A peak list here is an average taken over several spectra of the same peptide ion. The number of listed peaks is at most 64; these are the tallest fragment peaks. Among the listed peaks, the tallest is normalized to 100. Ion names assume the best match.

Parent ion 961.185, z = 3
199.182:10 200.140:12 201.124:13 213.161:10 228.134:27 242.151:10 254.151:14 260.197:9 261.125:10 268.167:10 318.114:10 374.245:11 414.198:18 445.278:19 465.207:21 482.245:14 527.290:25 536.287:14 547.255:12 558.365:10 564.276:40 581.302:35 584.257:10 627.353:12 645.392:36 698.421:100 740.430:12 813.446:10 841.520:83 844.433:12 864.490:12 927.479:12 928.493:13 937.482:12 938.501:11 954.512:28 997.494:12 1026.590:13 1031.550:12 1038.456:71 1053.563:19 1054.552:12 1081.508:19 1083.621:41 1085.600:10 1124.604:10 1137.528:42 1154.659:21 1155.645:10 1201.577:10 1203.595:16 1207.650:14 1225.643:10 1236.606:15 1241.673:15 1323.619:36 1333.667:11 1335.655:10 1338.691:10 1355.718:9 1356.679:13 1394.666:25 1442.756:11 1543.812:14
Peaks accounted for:
- y2 +LK, 260.20
- y3 +N, 374.25
- y4 +A, 445.28
- y5 +L, 558.37
- y6 +S, 645.39
- y8 +PV, 841.52
- y10 +GQ, 1026.59
- y11 +G, 1083.62
- y12 +A, 1154.66
- y13 +S, 1241.67
- y14 +N, 1355.72
- y15 +S, 1442.76
- y16 +T, 1543.81
- b3 +VGP, 254.15
- b5 +NN, 482.25
- b6 +V, 581.30
- b9 +PYI, 954.51
- b10 +V, 1053.56
- b11 +A, 1124.60
- b12 +T, 1225.64
- b5-NH3, 465.21
- b6-NH3, 564.28
- b9-NH3, 937.48
- b12-H2O, 1207.65
- int(NL-CO), 200.14
- int(SL), 201.12
- int(IV), 213.16
- int(NL), 228.13
- int(PY), 261.13
- b9-NH3 iso1, 938.50
- b10 iso1, 1054.55
- y12 iso1, 1155.65
Peptide: VGPNNVPYIVATITSNSAGGQPVSLANLK
Confidence in the match: firm
Also possible: n/a
Formula: C127H209N35O41; Calculated mass: 2880.5345 Da; Order not shown by the fragments: V1-P3, P7-I9, G20-Q21, P22-V23, L28-K29

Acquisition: The sample was taken from Escherichia coli. Fragmentation method: HCD.